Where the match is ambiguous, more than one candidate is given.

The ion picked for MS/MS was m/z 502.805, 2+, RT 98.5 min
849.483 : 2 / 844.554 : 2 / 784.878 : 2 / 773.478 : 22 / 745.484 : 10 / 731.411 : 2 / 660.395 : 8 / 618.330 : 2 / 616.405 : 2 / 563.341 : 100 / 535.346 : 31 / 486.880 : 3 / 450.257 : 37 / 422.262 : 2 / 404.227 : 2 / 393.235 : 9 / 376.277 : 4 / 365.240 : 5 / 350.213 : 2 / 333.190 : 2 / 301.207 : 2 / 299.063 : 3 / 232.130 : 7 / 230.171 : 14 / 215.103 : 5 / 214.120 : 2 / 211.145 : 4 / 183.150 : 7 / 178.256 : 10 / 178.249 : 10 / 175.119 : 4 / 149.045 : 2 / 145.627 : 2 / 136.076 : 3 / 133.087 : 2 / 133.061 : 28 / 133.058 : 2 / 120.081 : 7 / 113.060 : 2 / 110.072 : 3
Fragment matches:
m/z 133.061: y1 +N
m/z 232.130: y2 +V
m/z 393.235: b1 +(+229.16)-Y
m/z 450.257: b2 +G
m/z 563.341: b3 +I
m/z 660.395: b4 +P
m/z 773.478: b5 +I
m/z 214.120: y2-H2O
m/z 215.103: y2-NH3
m/z 365.240: a1
m/z 422.262: a2
m/z 535.346: a3
m/z 745.484: a5
m/z 183.150: internal IP-CO
m/z 211.145: internal IP
m/z 136.076: imm. Y
m/z 230.171: intact tag
Peptide call: (+229.16)-YGIPIVN - 99%
Mods: a TMT 6/10/11-plex tag on the N-terminus
Elemental formula: C45[13C]4H78N9[15N]O12
Share of listed intensity explained: 80%
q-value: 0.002
Protein: UPF0210 protein Dhaf_1127 (Dhaf_1127, B8FZW3)
Protein positions: 70-76
Taxon: Desulfitobacterium hafniense
Peptide ends: one end was not made by the enzyme
Order taken from the database: none

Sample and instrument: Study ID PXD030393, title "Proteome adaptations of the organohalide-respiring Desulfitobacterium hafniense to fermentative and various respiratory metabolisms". The biological source of the sample is Desulfitobacterium hafniense DCB-2. Experimental condition: strain: DCB-2; material: cells; extract: OFF-Gel peptide fraction; fraction: 04. Protease for the digest: trypsin. Peptides were fragmented with HCD and the spectra were recorded on Orbitrap Fusion Lumos.